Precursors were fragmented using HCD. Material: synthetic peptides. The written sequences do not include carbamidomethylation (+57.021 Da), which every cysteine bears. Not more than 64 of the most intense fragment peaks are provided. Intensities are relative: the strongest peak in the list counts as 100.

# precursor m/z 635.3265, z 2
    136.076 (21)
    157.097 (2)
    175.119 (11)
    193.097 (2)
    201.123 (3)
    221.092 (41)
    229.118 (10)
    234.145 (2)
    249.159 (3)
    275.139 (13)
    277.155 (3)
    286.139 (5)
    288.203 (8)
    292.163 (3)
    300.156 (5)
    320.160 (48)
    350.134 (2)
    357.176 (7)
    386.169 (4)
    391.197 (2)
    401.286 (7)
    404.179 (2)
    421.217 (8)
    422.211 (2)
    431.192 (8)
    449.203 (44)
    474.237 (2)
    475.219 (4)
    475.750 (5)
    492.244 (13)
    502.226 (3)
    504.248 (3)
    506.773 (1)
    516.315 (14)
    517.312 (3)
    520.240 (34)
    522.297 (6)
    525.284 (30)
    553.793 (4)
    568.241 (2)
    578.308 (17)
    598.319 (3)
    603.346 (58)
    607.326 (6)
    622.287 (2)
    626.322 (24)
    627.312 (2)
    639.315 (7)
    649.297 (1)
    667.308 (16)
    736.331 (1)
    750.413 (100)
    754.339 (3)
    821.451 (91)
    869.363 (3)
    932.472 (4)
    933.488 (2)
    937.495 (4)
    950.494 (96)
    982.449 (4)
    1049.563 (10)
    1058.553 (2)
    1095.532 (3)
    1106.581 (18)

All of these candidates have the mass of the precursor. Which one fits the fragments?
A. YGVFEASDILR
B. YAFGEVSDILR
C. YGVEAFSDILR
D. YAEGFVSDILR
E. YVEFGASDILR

It's C: YGVEAFSDILR.

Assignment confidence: 99%
Assignments: immonium Y at 136.076, internal-GV at 157.097, y1 at 175.119, a2 at 193.097, internal-VE-CO at 201.123, b2 at 221.092, internal-VE at 229.118, internal-GVE at 286.139, y2 at 288.203, a3 at 292.163, internal-VEA at 300.156, b3 at 320.160, internal-FSD at 350.134, internal-GVEA at 357.176, y3 at 401.286, b4-H2O at 431.192, b4 at 449.203, y8++ at 475.750, a5 at 492.244, b5-H2O at 502.226, y4 at 516.315, b5 at 520.240, y9++ at 525.284, y10++ at 553.793, y5 at 603.346, precursor-H2O++ at 626.322, a6 at 639.315, b6-H2O at 649.297, b6 at 667.308, b7-H2O at 736.331, y6 at 750.413, b7 at 754.339, y7 at 821.451, b8 at 869.363, y8 at 950.494, b9 at 982.449, y9 at 1049.563, b10 at 1095.532, y10 at 1106.581